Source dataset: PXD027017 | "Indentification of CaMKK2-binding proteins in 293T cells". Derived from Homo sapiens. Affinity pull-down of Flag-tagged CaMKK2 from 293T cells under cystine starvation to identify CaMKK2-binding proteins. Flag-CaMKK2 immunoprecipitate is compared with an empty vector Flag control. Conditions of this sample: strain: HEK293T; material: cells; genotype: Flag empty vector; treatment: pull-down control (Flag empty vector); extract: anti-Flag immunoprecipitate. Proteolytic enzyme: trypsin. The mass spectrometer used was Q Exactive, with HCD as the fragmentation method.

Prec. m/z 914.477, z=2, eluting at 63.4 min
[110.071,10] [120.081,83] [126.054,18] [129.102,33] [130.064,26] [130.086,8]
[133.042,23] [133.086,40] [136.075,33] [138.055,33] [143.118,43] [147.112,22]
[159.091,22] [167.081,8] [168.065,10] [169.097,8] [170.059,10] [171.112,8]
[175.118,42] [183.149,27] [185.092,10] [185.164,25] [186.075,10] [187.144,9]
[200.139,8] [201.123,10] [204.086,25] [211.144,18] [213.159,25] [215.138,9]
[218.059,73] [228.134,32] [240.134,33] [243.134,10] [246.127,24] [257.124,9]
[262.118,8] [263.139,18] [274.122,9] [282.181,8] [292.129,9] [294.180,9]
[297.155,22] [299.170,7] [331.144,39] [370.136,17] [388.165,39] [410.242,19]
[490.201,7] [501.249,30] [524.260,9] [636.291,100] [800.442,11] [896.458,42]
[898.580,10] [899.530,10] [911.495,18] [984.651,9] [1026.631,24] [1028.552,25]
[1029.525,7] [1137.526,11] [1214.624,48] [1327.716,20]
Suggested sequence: (cam)-LGC(cam)LIWEVFNGPLPR
P(correct): 0.85
Could also be: other [0.15]
Modified residues: carbamidomethylation on the N-terminus and carbamidomethylation on C3
Molecular formula: C85H130N22O21S
Calculated mass: 1826.9502 Da
Share of listed intensity explained: 33%
From protein: N-terminal kinase-like protein (SCYL1, Q96KG9)
Residues the ladder does not order: E7-V8, F9-P14
Peak assignments:
[110.071,10] [none] [120.081,83] [Imm-F] [126.054,18] [none] [129.102,33] [none] [130.064,26] [none] [130.086,8] [none]
[133.042,23] [Imm-C(cam)] [133.086,40] [none] [136.075,33] [none] [138.055,33] [none] [143.118,43] [a1] [147.112,22] [none]
[159.091,22] [Imm-W] [167.081,8] [none] [168.065,10] [none] [169.097,8] [none] [170.059,10] [none] [171.112,8] [b1]
[175.118,42] [y1] [183.149,27] [none] [185.092,10] [none] [185.164,25] [none] [186.075,10] [none] [187.144,9] [none]
[200.139,8] [a2] [201.123,10] [none] [204.086,25] [none] [211.144,18] [none] [213.159,25] [none] [215.138,9] [none]
[218.059,73] [none] [228.134,32] [b2] [240.134,33] [none] [243.134,10] [none] [246.127,24] [none] [257.124,9] [none]
[262.118,8] [none] [263.139,18] [none] [274.122,9] [none] [282.181,8] [none] [292.129,9] [none] [294.180,9] [none]
[297.155,22] [none] [299.170,7] [none] [331.144,39] [internal-GC(cam)L] [370.136,17] [none] [388.165,39] [b3] [410.242,19] [none]
[490.201,7] [none] [501.249,30] [b4] [524.260,9] [none] [636.291,100] [none] [800.442,11] [y7] [896.458,42] [none]
[898.580,10] [none] [899.530,10] [none] [911.495,18] [none] [984.651,9] [none] [1026.631,24] [none] [1028.552,25] [y9]
[1029.525,7] [none] [1137.526,11] [none] [1214.624,48] [y10] [1327.716,20] [y11]